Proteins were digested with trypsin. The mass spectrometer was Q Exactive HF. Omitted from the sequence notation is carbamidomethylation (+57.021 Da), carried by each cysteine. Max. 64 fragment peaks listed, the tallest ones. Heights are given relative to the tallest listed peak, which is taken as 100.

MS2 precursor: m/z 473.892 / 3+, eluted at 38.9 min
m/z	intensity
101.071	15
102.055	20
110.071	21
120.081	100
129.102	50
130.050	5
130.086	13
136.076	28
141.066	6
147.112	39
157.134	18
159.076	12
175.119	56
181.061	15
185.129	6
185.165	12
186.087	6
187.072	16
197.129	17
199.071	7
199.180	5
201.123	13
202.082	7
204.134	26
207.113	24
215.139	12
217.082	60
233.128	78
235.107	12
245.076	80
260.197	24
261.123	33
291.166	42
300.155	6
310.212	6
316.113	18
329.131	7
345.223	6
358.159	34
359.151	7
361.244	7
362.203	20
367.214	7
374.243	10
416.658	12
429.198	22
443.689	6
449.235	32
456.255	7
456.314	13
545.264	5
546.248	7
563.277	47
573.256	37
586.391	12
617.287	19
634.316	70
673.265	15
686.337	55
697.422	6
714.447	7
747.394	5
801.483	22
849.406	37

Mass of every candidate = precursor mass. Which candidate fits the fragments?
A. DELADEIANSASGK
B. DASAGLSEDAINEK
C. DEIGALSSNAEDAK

Candidate A. b and y ions that find a matching peak: 12 for A, 2 for B and 4 for C.

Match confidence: firm, 99%
Fragment assignments: y1 147.112, y2 204.134, y3 291.166, y4 362.203, y5 449.235, y6 563.277, y7 634.316, y8 747.394, b2 245.076, b3 358.159, b4 429.198, b6 673.265, y1-H2O 129.102, y1-NH3 130.086, y6-H2O 545.264, y6-NH3 546.248, y7-NH3 617.287, a2 217.082, LAD internal 300.155, ADE internal 316.113, immonium E 102.055